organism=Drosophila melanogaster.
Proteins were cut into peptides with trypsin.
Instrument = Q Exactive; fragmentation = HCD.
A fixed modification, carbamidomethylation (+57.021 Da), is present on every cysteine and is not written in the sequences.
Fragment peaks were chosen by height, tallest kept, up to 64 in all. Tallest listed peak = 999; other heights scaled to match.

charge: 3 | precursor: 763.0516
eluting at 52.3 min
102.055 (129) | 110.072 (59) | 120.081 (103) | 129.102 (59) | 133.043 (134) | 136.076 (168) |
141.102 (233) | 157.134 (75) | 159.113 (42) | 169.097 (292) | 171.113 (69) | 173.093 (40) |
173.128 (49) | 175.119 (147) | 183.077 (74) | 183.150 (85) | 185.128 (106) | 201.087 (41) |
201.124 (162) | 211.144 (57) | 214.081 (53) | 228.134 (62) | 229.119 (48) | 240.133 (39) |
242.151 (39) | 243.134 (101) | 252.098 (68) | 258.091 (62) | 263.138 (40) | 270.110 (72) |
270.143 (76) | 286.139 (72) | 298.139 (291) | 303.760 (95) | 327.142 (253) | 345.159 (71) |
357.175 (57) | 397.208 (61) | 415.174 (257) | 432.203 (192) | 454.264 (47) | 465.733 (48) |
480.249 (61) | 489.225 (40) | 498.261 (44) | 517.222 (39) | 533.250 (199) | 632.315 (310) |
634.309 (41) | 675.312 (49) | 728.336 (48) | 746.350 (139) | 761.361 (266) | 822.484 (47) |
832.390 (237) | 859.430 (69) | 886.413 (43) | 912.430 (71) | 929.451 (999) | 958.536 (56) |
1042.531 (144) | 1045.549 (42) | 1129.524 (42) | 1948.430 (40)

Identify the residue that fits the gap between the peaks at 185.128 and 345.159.
A residue mass of 160.031, that of cysteine (C) with carbamidomethylation, matches the observed gap of 160.031.

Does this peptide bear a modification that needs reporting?
No, none to report.

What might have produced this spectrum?
LACSSLGGLEASVLPAEVTPCR
P(correct): 99%

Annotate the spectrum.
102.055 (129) [Imm-E] | 110.072 (59) [?] | 120.081 (103) [?] | 129.102 (59) [?] | 133.043 (134) [Imm-C(cam)] | 136.076 (168) [?] |
141.102 (233) [internal PA-CO] | 157.134 (75) [a2+] | 159.113 (42) [?] | 169.097 (292) [internal PA] | 171.113 (69) [internal LG] | 173.093 (40) [internal EA-CO] |
173.128 (49) [internal SL-CO] | 175.119 (147) [y1+] | 183.077 (74) [internal EA-H2O] | 183.150 (85) [internal LP-CO] | 185.128 (106) [b2+] | 201.087 (41) [internal EA] |
201.124 (162) [internal SL] | 211.144 (57) [internal LP] | 214.081 (53) [?] | 228.134 (62) [internal LGG] | 229.119 (48) [internal EV] | 240.133 (39) [?] |
242.151 (39) [?] | 243.134 (101) [internal LE] | 252.098 (68) [?] | 258.091 (62) [internal PC] | 263.138 (40) [?] | 270.110 (72) [?] |
270.143 (76) [?] | 286.139 (72) [?] | 298.139 (291) [internal PAE] | 303.760 (95) [?] | 327.142 (253) [?] | 345.159 (71) [b3+] |
357.175 (57) [internal GGLE] | 397.208 (61) [internal PAEV] | 415.174 (257) [y3-NH3+] | 432.203 (192) [y3+] | 454.264 (47) [?] | 465.733 (48) [?] |
480.249 (61) [?] | 489.225 (40) [?] | 498.261 (44) [?] | 517.222 (39) [?] | 533.250 (199) [y4+] | 632.315 (310) [?] |
634.309 (41) [?] | 675.312 (49) [?] | 728.336 (48) [b8-H2O+] | 746.350 (139) [b8+] | 761.361 (266) [y6+] | 822.484 (47) [?] |
832.390 (237) [y7+] | 859.430 (69) [b9+] | 886.413 (43) [?] | 912.430 (71) [y8-NH3+] | 929.451 (999) [y8+] | 958.536 (56) [?] |
1042.531 (144) [y9+] | 1045.549 (42) [?] | 1129.524 (42) [?] | 1948.430 (40) [?]

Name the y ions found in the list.
y1, y3, y4, y6, y7, y8 and y9.